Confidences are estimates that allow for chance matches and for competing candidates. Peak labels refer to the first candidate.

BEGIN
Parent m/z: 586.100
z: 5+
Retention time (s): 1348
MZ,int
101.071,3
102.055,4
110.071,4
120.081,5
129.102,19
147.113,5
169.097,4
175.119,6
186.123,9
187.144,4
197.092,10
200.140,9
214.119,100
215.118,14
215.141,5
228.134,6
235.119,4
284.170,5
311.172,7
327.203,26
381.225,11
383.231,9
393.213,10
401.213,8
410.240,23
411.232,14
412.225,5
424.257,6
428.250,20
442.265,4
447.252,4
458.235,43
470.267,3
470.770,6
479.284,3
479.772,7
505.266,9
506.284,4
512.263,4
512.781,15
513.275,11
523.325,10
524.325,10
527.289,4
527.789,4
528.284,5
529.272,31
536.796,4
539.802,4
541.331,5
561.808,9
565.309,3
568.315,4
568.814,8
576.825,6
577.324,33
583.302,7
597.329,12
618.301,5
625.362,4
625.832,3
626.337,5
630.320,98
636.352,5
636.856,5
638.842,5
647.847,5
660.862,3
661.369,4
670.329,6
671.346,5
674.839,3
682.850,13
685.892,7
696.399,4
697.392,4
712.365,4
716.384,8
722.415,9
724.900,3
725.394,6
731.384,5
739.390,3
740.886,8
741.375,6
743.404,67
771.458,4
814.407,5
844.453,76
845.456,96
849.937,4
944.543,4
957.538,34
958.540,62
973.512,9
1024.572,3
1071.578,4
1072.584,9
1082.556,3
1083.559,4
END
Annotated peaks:
ion	m/z
y1-H2O	129.102
b11++	597.329
y3	381.225
b3++	186.123
b9++	505.266
b10++	561.808
b14++	740.886
y5	583.302
y6	670.329
y1	147.113
b15++	814.407
b12++	647.847
y2	284.170
imm. F	120.081
b2	215.141
b19+++	671.346
b12-H2O++	638.842
y4	512.263
imm. E	102.055
b13++	712.365
b16++	849.937
imm. H	110.071
a2	187.144
imm. Q	101.071
Ranking:
- TLRLMAGHELATEGFAKGQTGSSAMPHK - very likely, 90%
Mods: none | Chemical formula: C125H204N38O39S2 | Monoisotopic mass: 2925.4589 Da | Explained intensity: 13% | Bonds covered: 17 of 27 | Taxon: Akkermansia muciniphila | Residues whose order the peaks leave open: T1-L2, L4-E9, K17-Q19, T20-S22
Looks chimeric with: VNLTITAGPER [z=2] - y1 175.119, b2 214.119, b3 327.203, y3 401.213, b4 428.250, y4 458.235, y5 529.272, b5 541.331, y6 630.320, y7 743.404, y8 844.453, y9 957.538, y10 1071.578

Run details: This sample is of Akkermansia muciniphila ATCC BAA-835 origin. The sample: strain: MucT (ATCC BAA-835); material: cells; medium: basal medium; treatment: vehicle control; time: 21 h. Proteins were subjected to digestion with trypsin. Peptides were fragmented with HCD and the spectra were recorded on Orbitrap Exploris 480.